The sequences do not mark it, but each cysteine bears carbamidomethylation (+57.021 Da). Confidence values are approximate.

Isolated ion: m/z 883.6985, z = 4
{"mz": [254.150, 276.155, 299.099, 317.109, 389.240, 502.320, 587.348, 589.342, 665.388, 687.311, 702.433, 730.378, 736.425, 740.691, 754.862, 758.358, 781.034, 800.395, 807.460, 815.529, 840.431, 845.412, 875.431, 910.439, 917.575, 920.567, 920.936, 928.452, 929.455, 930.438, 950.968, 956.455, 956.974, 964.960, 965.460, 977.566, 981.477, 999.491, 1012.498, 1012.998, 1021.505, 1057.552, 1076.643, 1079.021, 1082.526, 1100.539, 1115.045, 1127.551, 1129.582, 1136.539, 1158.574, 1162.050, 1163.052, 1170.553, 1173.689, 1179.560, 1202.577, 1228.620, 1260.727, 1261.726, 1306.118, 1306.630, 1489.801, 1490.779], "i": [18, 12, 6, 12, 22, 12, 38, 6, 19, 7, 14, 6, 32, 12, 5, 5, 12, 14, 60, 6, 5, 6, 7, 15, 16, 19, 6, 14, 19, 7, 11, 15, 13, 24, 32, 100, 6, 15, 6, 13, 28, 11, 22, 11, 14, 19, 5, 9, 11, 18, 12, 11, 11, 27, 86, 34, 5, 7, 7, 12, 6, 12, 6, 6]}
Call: ESGYLHIQATKPDTVGCALN(deam)DSPVGLAAYILEK (0.95)
Mods: deamidation on N20
Formula: C156H247N39O52S
Mass error: +1.3 ppm
Backbone bonds with an ion: 20 of 32
Species: Mus musculus
Order not fixed by the main ion series: E1-H6, K11-C17, E32-K33
Peak labels: 254.15 = int. PVG, 276.16 = y2, 389.24 = y3, 502.32 = y4, 587.35 = y11++, 665.39 = y5, 687.31 = b6, 736.43 = y6, 800.40 = b7, 807.46 = y7, 840.43 = b16-H2O++, 910.44 = b8-H2O, 920.94 = b17-NH3++, 928.45 = b8, 929.46 = b17++, 964.96 = b18++, 965.46 = b18++ M+1, 977.57 = y9, 981.48 = b9-H2O, 999.49 = b9, 1012.50 = b19-H2O++, 1013.00 = b19-NH3++, 1021.51 = b19++, 1076.64 = y10, 1079.02 = b20++, 1082.53 = b10-H2O, 1100.54 = b10, 1136.54 = b21++, 1173.69 = y11, 1260.73 = y12, 1306.63 = b25++, 1490.78 = y14

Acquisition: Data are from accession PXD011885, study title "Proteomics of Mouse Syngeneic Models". Sample source (organism): Mus musculus. Ten commonly used mouse syngeneic tumor models were characterised by proteomics, alongside genomics and transcriptomics, to compare them with human tumors for immuno-oncology model selection. Cells grown in vitro and tumors grown in immunocompetent strain-matched mice were split into membrane-enriched and soluble fractions. These runs are membrane fractions, one per model. Conditions of this sample: strain: EMT6; tumor type: breast cancer; extract: membrane-enriched fraction. Digestion: trypsin. These are HCD spectra acquired on Q Exactive.